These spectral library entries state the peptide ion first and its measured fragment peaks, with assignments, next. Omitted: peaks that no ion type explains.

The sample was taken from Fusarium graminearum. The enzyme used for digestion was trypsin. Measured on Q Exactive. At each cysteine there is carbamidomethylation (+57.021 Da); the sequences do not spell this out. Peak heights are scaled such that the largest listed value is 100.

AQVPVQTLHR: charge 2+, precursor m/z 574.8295
86.10 19 immonium L/I
101.07 6 immonium Q
110.07 6 immonium H
169.13 12 int VP-CO
175.12 11 y1
183.08 23 b2-NH3
197.13 8 int VP
200.10 95 b2
299.17 8 b3
312.18 5 y2
325.19 5 int QVP
416.74 4 y7-H2O²⁺
425.27 3 y3
425.75 22 y7²⁺
475.28 4 y8²⁺
526.31 8 y4
654.37 18 y5
753.44 9 y6
833.46 6 y7-NH3
850.49 100 y7
949.56 13 y8
Match confidence: 99%

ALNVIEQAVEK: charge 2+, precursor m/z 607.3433
84.08 8 immonium K-NH3
86.10 71 immonium L/I
87.06 35 immonium N
129.10 11 y1-H2O
130.09 7 y1-NH3
147.11 17 y1
157.13 100 a2
185.13 54 b2
186.12 60 int NV-CO
214.12 25 int NV
228.13 17 int LN
258.15 12 y2-H2O
276.16 15 y2
299.17 79 b3
311.14 10 int EQA-H2O
327.20 11 int LNV
329.15 10 int EQA
370.25 17 a4
371.19 13 int IEQ
375.22 19 y3
398.24 18 b4
428.21 9 int EQAV
442.23 15 int IEQA
446.26 20 y4
557.30 9 y5-NH3
574.32 19 y5
685.35 10 y6-H2O
703.36 57 y6
816.45 97 y7
915.52 25 y8
1012.53 6 y9-NH3
1029.56 29 y9
Match confidence: 99%